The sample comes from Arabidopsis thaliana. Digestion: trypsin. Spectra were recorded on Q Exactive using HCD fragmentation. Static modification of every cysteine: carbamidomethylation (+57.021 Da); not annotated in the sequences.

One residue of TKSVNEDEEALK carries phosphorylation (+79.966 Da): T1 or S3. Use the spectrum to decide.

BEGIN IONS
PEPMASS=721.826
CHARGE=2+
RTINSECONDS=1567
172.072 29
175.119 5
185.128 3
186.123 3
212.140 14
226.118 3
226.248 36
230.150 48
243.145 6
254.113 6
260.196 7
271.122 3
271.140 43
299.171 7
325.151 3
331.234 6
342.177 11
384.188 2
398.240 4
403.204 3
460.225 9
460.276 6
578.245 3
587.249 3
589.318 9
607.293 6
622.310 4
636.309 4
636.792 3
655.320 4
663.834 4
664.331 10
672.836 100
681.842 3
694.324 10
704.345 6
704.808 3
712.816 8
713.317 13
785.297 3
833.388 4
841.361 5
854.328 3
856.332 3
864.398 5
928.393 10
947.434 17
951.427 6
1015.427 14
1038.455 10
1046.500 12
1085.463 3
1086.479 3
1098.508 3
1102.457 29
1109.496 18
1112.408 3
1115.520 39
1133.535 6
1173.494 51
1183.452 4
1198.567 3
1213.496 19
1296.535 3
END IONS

The peptide is TKS(ph)VNEDEEALK; the site is S3. For b2+ at 230.150 and y10+ at 1213.496, S3 gives a match and placement on T1 gives none.

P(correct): 99%
Identified fragments: {"185.128": "AL internal", "212.140": "b2-H2O+", "230.150": "b2+", "260.196": "y2+", "299.171": "b3-H3PO4+", "331.234": "y3+", "398.240": "b4-H3PO4+", "460.276": "y4+", "589.318": "y5+", "622.310": "y11-H3PO4++", "672.836": "p-H3PO4++", "704.345": "y6+", "712.816": "p-H2O++", "713.317": "p-H2O++ isotope", "833.388": "y7+", "854.328": "b7+", "947.434": "y8+", "1046.500": "y9+", "1112.408": "b9+", "1115.520": "y10-H3PO4+", "1183.452": "b10+", "1198.567": "b11-H3PO4+", "1213.496": "y10+", "1296.535": "b11+"}